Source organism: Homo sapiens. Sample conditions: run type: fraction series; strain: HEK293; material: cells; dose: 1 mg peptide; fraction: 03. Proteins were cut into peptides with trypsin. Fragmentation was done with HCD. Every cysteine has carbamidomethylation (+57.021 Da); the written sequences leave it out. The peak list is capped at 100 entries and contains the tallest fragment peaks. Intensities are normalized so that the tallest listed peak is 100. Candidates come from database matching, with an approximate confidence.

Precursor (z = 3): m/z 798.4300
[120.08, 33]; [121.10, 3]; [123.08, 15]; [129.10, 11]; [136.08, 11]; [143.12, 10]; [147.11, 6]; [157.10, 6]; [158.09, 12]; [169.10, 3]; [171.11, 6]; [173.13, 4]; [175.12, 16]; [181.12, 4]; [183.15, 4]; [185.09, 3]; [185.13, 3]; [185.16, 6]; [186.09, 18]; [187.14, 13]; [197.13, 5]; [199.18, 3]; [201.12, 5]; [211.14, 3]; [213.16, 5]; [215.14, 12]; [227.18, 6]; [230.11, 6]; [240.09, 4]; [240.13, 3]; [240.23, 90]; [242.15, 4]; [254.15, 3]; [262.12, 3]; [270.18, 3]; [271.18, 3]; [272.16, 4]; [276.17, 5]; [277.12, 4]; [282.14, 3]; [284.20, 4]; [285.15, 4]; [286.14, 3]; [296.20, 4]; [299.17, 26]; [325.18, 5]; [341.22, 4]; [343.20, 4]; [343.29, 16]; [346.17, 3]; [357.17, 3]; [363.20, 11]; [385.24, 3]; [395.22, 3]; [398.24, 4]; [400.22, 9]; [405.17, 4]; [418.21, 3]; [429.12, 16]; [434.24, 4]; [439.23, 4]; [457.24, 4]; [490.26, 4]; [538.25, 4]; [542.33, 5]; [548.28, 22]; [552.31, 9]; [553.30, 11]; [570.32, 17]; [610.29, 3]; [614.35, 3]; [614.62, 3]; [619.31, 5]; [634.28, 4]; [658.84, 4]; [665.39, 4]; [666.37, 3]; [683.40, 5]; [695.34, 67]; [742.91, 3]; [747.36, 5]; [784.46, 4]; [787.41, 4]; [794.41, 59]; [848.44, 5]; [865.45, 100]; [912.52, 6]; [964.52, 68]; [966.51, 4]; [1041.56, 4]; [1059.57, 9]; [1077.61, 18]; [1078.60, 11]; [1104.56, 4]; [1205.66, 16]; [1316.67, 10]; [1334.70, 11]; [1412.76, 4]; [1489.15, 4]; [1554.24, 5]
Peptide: NALTGILTQFEQIVAVFNASTR
How sure: very strong
Mods: none
Elemental formula: C107H173N29O33
Monoisotopic mass: 2392.2751 Da
Error: -2.9 ppm
Bonds covered: 20 of 21
From protein: Ecto-NOX disulfide-thiol exchanger 1 (ENOX1, Q8TC92)
Fragment assignments:
  175.12 y_1
  276.17 y_2
  363.20 y_3
  434.24 y_4
  548.28 y_5
  695.34 y_6
  794.41 y_7
  865.45 y_8
  964.52 y_9
  1077.61 y_10
  1205.66 y_11
  1334.70 y_12
  186.09 b_2
  299.17 b_3
  400.22 b_4
  457.24 b_5
  570.32 b_6
  683.40 b_7
  784.46 b_8
  912.52 b_9
  1059.57 b_10
  1316.67 b_12
  346.17 y_3-NH3
  282.14 b_3-NH3
  439.23 b_5-H2O
  552.31 b_6-H2O
  553.30 b_6-NH3
  665.39 b_7-H2O
  666.37 b_7-NH3
  1041.56 b_10-H2O
  158.09 a_2
  271.18 a_3
  542.33 a_6
  143.12 internal GI-CO
  171.11 internal GI
  185.13 internal AL
  185.16 internal IV-CO
  187.14 internal LT-CO
  197.13 internal LT-H2O
  199.18 internal IL-CO
  213.16 internal IV
  215.14 internal LT
  227.18 internal IL
  230.11 internal TQ
  242.15 internal QI
  254.15 internal LTG-H2O
  262.12 internal FN
  270.18 internal VAV
  272.16 internal LTG
  277.12 internal FE
  284.20 internal GIL
  325.18 internal LTQ-H2O
  341.22 internal QIV
  343.20 internal LTQ
  385.24 internal LTGI
  405.17 internal QFE
  490.26 internal LTQF
  120.08 imm(F)